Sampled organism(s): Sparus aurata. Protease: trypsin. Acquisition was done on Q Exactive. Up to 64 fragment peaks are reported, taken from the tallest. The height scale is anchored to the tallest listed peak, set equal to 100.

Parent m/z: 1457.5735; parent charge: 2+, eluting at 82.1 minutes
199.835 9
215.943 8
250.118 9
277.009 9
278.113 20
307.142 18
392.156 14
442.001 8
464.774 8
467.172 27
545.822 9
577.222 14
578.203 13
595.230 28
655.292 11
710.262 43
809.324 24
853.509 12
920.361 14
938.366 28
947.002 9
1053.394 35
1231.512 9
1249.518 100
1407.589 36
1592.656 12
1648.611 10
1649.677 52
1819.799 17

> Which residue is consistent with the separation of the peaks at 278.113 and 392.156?
Observed 114.043, residue mass 114.043, matched to asparagine (N).

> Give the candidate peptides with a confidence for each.
YNNYGC[+57.0215]YC[+57.0215]GLGGQGTPVDEVDQC[+57.0215]C[+57.0215]K
Confidence: 0.99

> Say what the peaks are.
1249.518 y10
1649.677 y15
710.262 y5
1407.589 y12
1053.394 y8
595.230 y4
938.366 y7
467.172 y3
809.324 y6
278.113 b2
307.142 y2
1819.799 y17
920.361 y7-H2O
577.222 y4-H2O
392.156 b3
578.203 y4-NH3
1592.656 y14
655.292 PVDEVD internal
1648.611 b15-NH3
1231.512 y10-H2O
250.118 a2

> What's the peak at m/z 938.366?
That's y7 at m/z 938.366, in other words the last 7 residues (EVDQCCK), charge 1+.